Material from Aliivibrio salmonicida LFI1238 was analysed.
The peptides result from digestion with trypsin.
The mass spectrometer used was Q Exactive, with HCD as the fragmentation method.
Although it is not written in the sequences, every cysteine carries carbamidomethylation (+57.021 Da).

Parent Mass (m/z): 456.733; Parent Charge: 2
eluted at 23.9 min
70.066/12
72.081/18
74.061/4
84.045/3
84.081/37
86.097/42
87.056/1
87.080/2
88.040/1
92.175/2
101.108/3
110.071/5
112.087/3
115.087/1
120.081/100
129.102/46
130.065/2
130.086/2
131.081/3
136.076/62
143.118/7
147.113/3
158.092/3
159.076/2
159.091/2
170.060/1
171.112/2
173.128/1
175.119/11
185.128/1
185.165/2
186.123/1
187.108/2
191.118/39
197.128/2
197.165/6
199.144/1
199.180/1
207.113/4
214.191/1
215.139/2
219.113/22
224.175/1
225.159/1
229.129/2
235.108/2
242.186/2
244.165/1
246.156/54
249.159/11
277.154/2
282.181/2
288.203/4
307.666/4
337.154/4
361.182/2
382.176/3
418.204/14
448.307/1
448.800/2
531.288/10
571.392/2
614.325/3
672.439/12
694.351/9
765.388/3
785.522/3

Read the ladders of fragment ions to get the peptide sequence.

Given a precursor m/z of 456.733 and a charge of 2+, the neutral mass equals 911.451 Da.

y series (read from the C-terminus; start 19.018, water plus a proton):
y1 175.119: +156.101 = R
y2 246.156: +71.037 = A
y3 361.182: +115.026 = D
y4 418.204: +57.022 = G
y5 531.288: +113.084 = L/I
y6 694.351: +163.063 = Y
y7 765.388: +71.037 = A
MH+ minus the last y ion: 147.07 = F

b series | from N-terminus | start H+ (1.007):
b2 219.113: +218.106 = a gap that could be A + F
b3 382.176: +163.063 = Y

The peptide that matches is FAYLGDAR, with a calculated mass of 911.450 Da. Caveat: nothing in these steps tells L from I.

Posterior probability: 0.99
Marked peaks:
Imm-L/I 86.097
Imm-D 88.040
Imm-R-NH3 112.087
Imm-F 120.081
Imm-Y 136.076
int(LG-CO) 143.118
y1-NH3 158.092
int(LG) 171.112
y1 175.119
a2 191.118
int(AY-CO) 207.113
b2 219.113
y2-NH3 229.129
int(AY) 235.108
y2 246.156
int(YL-CO) 249.159
int(YL) 277.154
y3 361.182
b3 382.176
y4 418.204
y5 531.288
y6 694.351
y7 765.388